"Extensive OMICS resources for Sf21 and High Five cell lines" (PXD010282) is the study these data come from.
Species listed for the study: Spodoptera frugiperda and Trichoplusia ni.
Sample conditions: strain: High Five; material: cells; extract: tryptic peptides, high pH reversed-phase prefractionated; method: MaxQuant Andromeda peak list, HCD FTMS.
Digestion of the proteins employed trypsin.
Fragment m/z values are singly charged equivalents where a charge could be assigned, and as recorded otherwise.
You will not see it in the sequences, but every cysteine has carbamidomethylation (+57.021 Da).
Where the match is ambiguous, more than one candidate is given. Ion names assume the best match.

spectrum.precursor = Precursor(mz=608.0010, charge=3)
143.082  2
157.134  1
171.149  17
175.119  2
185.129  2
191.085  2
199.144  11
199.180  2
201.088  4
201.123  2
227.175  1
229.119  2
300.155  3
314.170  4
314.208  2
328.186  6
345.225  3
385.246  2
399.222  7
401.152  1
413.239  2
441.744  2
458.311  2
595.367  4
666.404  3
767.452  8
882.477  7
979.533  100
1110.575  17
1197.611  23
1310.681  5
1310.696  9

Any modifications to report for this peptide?
No reportable modification.

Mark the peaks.
- 979.533: y(9)
- 1197.611: y(11)
- 1110.575: y(10)
- 171.149: a(2)
- 199.144: b(2)
- 1310.696: y(12)
- 767.452: y(7)
- 399.222: b(4)
- 882.477: y(8)
- 328.186: b(3)
- 201.088: int(EA)
- 595.367: y(5)
- 314.170: int(EAI)
- 300.155: int(VEA)
- 666.404: y(6)
- 345.225: y(3)
- 201.123: int(LS)
- 229.119: int(VE)
- 185.129: int(AI)
- 413.239: int(VEAI)
- 175.119: y(1)
- 441.744: y(8)(2+)
- 199.180: int(IL-28)
- 385.246: int(AILS)
- 458.311: y(4)
- 314.208: int(ILS)
- 227.175: int(IL)
- 157.134: int(AI-28)

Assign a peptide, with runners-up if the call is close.
VVEAILSMPDTAHIAVR
ID confidence: very high, 99%

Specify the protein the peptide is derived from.
Transportin-3 (LOC113497709, A0A7E5VXY6, Trichoplusia ni), residues 459 to 475.

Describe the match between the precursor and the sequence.
The m/z calculates to 608.0012, so the error is -0.4 ppm.